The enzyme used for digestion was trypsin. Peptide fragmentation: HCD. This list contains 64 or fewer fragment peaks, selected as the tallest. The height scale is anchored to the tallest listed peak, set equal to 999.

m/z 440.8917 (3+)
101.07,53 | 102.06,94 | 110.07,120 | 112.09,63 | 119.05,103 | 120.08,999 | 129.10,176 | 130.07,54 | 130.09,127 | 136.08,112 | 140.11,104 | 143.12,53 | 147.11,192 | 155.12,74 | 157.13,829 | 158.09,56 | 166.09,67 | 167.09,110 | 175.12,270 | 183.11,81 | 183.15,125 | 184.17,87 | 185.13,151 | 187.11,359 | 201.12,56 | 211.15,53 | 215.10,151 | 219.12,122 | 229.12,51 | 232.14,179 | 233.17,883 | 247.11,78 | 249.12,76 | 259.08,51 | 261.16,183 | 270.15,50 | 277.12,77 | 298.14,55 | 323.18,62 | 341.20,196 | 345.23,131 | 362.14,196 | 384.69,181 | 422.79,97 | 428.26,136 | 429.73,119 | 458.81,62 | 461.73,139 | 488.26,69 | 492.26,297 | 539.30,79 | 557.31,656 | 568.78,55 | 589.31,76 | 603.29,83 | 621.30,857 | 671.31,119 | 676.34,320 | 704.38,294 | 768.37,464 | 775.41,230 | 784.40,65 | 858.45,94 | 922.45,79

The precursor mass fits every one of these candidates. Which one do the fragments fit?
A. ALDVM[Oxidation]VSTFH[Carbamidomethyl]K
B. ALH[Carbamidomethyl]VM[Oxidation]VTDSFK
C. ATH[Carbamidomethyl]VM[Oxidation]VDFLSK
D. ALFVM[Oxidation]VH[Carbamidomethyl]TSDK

Best fit: A
Looking at matched b and y ions, we get 10 for A, 3 for B, 1 for C and 3 for D.

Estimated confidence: 0.90
Ions assigned: 120.08 imm. F; 157.13 a2; 676.34 y5; 775.41 y6; 362.14 internal-DVM[Oxidation]; 341.20 y2; 147.11 y1; 129.10 y1-H2O; 185.13 b2; 461.73 y7^2; 130.09 y1-NH3; 110.07 imm. H; 429.73 y7-CH4SO^2; 858.45 y7-CH4SO; 922.45 y7; 589.31 y4; 488.26 y3; 323.18 y2-H2O; 568.78 y9^2